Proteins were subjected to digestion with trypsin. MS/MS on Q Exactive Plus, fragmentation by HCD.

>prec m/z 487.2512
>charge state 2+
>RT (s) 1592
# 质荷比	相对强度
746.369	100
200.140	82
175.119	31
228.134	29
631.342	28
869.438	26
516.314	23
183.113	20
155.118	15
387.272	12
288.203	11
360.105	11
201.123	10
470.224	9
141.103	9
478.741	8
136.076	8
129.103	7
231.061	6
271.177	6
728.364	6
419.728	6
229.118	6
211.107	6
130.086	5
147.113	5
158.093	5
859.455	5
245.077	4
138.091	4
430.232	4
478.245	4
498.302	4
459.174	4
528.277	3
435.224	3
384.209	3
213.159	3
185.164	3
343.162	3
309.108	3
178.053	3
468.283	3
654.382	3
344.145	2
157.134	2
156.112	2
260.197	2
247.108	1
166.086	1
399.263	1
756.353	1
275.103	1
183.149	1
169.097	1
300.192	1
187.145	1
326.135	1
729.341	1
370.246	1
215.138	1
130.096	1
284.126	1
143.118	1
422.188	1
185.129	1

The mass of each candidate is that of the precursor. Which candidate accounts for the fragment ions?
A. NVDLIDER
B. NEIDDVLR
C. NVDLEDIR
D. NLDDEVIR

D. Matched b and y ions by option: 3 for A, 5 for B, 4 for C and 10 for D.

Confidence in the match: 0.99
Annotated peaks: 158.09 = y1-NH3; 175.12 = y1; 185.16 = internal-VI-CO; 200.14 = a2; 201.12 = internal-LD-CO; 211.11 = b2-NH3; 213.16 = internal-VI; 228.13 = b2; 229.12 = internal-LD; 231.06 = internal-DD; 245.08 = internal-DE; 271.18 = y2-NH3; 288.20 = y2; 326.14 = b3-NH3; 343.16 = b3; 344.15 = internal-LDD; 360.11 = internal-DDE; 370.25 = y3-NH3; 387.27 = y3; 430.23 = y7 2+; 459.17 = internal-DDEV; 478.25 = precursor-H2O 2+; 478.74 = precursor-NH3 2+; 498.30 = y4-H2O; 516.31 = y4; 631.34 = y5; 728.36 = y6-H2O; 729.34 = y6-NH3; 746.37 = y6; 859.46 = y7